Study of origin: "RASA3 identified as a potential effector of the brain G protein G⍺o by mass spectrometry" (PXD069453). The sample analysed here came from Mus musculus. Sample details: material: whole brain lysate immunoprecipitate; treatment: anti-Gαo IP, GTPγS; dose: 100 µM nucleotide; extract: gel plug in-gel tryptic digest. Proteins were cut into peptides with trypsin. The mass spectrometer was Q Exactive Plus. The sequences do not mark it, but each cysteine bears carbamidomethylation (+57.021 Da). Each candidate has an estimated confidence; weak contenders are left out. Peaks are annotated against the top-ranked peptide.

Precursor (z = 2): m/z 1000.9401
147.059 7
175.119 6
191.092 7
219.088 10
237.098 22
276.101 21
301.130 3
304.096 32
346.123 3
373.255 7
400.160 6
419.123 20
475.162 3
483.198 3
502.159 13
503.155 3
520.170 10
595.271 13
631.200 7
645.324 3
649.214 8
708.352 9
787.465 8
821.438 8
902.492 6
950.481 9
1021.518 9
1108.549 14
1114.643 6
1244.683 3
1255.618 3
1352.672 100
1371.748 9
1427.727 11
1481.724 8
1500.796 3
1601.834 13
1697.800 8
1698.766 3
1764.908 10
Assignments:
mz,ion
175.119,y(1)
595.271,y(5)
708.352,y(6)
821.438,y(7)
950.481,y(8)
1021.518,y(9)
1108.549,y(10)
1255.618,y(11)
1352.672,y(12)
1481.724,y(13)
1697.800,y(15)
304.096,b(2)
419.123,b(3)
520.170,b(4)
649.214,b(5)
502.159,b(4)-H2O
631.200,b(5)-H2O
147.059,a(1)
276.101,a(2)
346.123,int EDT
645.324,int PFSAEL
Assignment: [+43.0058]-MEDTEPFSAELLSAMMR
Certainty: 85%
Runners-up: anything else, 15%
Monoisotopic mass: 1999.8689 Da | Cleavages seen: 12 of 16 | Organism: Mus musculus | Precursor neutral mass: 1999.866 Da | Order taken from the database: M1-E2, S13-M16